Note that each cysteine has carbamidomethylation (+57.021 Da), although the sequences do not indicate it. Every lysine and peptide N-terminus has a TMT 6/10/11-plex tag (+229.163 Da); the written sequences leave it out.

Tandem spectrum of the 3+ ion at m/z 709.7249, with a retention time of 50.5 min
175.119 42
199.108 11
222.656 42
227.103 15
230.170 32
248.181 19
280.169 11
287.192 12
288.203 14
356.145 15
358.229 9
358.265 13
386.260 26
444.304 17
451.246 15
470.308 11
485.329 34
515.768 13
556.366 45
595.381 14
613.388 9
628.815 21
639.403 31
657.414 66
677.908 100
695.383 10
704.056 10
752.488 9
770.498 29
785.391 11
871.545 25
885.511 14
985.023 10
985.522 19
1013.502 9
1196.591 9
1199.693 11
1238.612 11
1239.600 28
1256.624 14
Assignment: GVVATLTPEEVNEDRLR
Posterior probability: 99%
Close rivals: -
Modified residues: only the fixed ones | Chemical formula: C88[13C]4H156N25[15N]O31 | Calculated monoisotopic mass: 2126.1534 Da | Error: -0.3 ppm | Cleavages seen: 13 of 16 | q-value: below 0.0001 | Protein match: Band 7 protein (SEA0026, Q54705) | Stretches of unproven order: P8-E9, V11-E13
Assignments:
| m/z | ion |
|---|---|
| 175.119 | y1 |
| 199.108 | TP internal |
| 222.656 | y3++ |
| 227.103 | PE internal |
| 230.170 | cleaved tag |
| 280.169 | y4++ |
| 287.192 | b1 |
| 288.203 | y2 |
| 356.145 | PEE internal |
| 358.265 | a2 |
| 386.260 | b2 |
| 444.304 | y3 |
| 451.246 | y7++ |
| 485.329 | b3 |
| 515.768 | y8++ |
| 556.366 | b4 |
| 628.815 | y10++ |
| 639.403 | b5-H2O |
| 657.414 | b5 |
| 704.056 | parent-NH3+++ |
| 752.488 | b6-H2O |
| 770.498 | b6 |
| 785.391 | y6-NH3 |
| 871.545 | b7 |
| 1013.502 | y8-NH3 |
| 1238.612 | y10-H2O |
| 1239.600 | y10-NH3 |
| 1256.624 | y10 |

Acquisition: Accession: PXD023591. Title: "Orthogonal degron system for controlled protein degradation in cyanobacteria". Taxonomy: Synechococcus elongatus PCC 7942 = FACHB-805. The study installs and optimizes an orthogonal degron system for inducible, controlled protein degradation in the cyanobacterium Synechococcus elongatus PCC 7942. Proteome-wide effects were assessed by TMT-labelled quantitative proteomics comparing uninduced cultures with cultures induced for 2 h and 4 h, three replicates each, all multiplexed in one run. Sample details: strain: PCC 7942; method: TMT labelling, nanoLC-MS/MS Q Exactive HF-X, HCD DDA; mixed conditions: uninduced, 2 h induced, 4 h induced degron system (3 replicates each). The proteins underwent trypsin digestion.